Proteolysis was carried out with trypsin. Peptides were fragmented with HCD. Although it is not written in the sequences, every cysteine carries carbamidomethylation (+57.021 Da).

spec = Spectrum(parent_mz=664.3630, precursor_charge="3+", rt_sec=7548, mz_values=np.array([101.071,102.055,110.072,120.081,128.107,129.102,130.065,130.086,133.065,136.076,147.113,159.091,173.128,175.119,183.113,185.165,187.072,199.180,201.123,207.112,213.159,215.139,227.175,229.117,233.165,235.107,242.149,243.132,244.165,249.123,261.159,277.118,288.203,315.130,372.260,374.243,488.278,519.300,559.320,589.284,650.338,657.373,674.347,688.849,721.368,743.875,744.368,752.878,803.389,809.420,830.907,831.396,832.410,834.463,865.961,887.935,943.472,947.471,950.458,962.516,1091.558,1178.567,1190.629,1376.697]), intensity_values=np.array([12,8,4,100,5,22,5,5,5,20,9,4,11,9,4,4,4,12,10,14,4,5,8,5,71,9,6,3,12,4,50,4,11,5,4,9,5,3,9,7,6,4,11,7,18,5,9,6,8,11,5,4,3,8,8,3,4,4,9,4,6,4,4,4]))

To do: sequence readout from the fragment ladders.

The 3+ precursor ion, m/z 664.3630, has neutral mass 1990.067 Da.

Here is the y series, read from the C-terminus and starting from water plus a proton (19.018):
y1 147.113: +128.095 = K
y2 244.165: +97.052 = P
y3 372.260: +128.095 = K
y4 519.300: +147.040 = M(+15.99)
y5 650.338: +131.038 = M
y6 721.368: +71.030 = A
y7 834.463: +113.095 = L/I
y8 962.516: +128.053 = Q
y9 1091.558: +129.042 = E
y10 1190.629: +99.071 = V
y? 1376.697: +186.068 = a gap consistent with W, or A + D, or E + G
Difference between MH+ and the last y ion: 614.38 = a gap that this step does not resolve

We read the b series from the N-terminus, starting from a proton (1.007):
b2 261.159: +260.152 = a gap consistent with F + L/I
b3 374.243: +113.084 = L/I

Across the two ladders, b 374.243 to the complement of y 1376.697: 241.14 = a gap consistent with L/I + Q

Result: <260.152>L<241.14><186.068>VEQLAMM(ox)KPK, incomplete where a mass is shown. Each L may be isoleucine.

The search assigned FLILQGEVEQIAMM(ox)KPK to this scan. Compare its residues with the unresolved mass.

Gap 260.152 -> FL (260.152)
Gap 241.14 -> LQ (241.143)
Gap 186.068 -> GE (186.064)
The whole peptide comes to 1990.063 Da, against 1990.067 measured.

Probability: 90%
Close rivals: FLILQGEVEQIAM(ox)MKPK - 10%
Annotated peaks, assuming the first: {"y1": 147.113, "y2": 244.165, "y3": 372.260, "y4": 519.300, "y5": 650.338, "y6": 721.368, "y7": 834.463, "y8": 962.516, "y9": 1091.558, "y10": 1190.629, "y12": 1376.697, "y12^2": 688.849, "y13^2": 752.878, "y14^2": 809.420, "y15^2": 865.961, "b2": 261.159, "b3": 374.243, "y1-H2O": 129.102, "y1-NH3": 130.086, "y6-CH4SO": 657.373, "y13-H2O^2": 743.875, "y13-NH3^2": 744.368, "a2": 233.165, "int. GE": 187.072, "int. LI-CO": 199.180, "int. EV-CO": 201.123, "int. LI": 227.175, "int. EV": 229.117, "int. LQ": 242.149, "int. QGE": 315.130, "Q immonium": 101.071, "E immonium": 102.055, "F immonium": 120.081}